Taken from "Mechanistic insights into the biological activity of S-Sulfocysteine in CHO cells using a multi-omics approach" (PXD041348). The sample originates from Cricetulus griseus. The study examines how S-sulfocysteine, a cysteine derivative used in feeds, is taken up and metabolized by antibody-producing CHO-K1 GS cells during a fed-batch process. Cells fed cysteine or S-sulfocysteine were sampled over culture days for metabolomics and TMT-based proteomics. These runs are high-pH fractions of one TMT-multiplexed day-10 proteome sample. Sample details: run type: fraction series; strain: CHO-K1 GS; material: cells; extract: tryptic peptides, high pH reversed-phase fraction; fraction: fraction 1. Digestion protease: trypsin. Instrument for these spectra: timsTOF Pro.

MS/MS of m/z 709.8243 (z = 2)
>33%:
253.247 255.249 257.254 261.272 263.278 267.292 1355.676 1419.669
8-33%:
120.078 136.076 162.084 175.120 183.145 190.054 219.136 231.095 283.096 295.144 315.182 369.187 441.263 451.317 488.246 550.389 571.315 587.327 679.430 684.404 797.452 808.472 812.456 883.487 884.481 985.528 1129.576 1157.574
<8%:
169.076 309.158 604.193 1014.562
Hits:
1. (ac)-M(ox)DETSPLVSPER: 0.90
Modifications: acetylation on the N-terminus and oxidation on M1
Elemental formula: C58H95N15O24S
Precursor error: -3.8 ppm
Share of listed intensity explained: 13%
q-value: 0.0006
Order not shown by the fragments: D2-E3, P6-V8, S9-E11
Assigned peaks: y1 (175.120) | b1 (190.054) | y4 (488.246) | b5-H2O (604.193) | y7 (797.452) | y8 (884.481) | y9 (985.528)
Likely co-fragmented peptide: (tmtpro)-HELQANC(cam)YEEVK(tmtpro) (3+, m/z 710.03): y1 (451.317) | y2 (550.389) | b2 (571.315) | y3 (679.430) | b3 (684.404) | y4 (808.472) | b4 (812.456) | b7 (1157.574)